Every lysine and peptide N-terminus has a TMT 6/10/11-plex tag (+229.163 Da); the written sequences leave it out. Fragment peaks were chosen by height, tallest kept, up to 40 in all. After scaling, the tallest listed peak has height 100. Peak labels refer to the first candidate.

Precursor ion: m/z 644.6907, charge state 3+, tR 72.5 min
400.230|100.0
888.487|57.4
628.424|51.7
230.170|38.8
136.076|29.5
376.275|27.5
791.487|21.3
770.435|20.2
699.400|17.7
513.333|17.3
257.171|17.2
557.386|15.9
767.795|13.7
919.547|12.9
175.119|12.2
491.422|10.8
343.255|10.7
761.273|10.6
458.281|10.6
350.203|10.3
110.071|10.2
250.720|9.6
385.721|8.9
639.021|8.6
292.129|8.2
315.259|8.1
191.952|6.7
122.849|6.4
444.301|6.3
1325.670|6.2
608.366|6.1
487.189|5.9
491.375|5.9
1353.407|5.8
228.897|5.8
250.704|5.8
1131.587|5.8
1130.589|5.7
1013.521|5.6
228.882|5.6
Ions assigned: y1 +K (376.275) | y2 +H (513.333) | y2++ (257.171) | y4 +GE (699.400) | y4++ (350.203) | y5 +A (770.435) | y5++ (385.721) | y7 +NE (1013.521) | b1 +I (343.255) | b2 +T (444.301) | b3 +I (557.386) | b4 +A (628.424) | b5 +Y (791.487) | b6 +Q (919.547) | a1 (315.259) | prec-NH3+++ (639.021) | internal YQ (292.129) | imm. H (110.071) | imm. Y (136.076) | cleaved tag (230.170)
Peptide call: ITIAYQNEAGEHK
Match confidence: 99%
Modifications: only the fixed ones | Molecular formula: C80[13C]8H140N20[15N]2O26 | Theoretical neutral mass: 1931.0518 Da | Mass error: -0.8 ppm | Intensity explained: 54% | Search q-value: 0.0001 | Protein's organism: Lacticaseibacillus rhamnosus | Observed mass: 1931.050 Da

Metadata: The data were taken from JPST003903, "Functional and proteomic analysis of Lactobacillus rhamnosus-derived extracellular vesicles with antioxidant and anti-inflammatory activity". The sample was prepared from Lacticaseibacillus rhamnosus. Protease: trypsin. The method of fragmentation was HCD.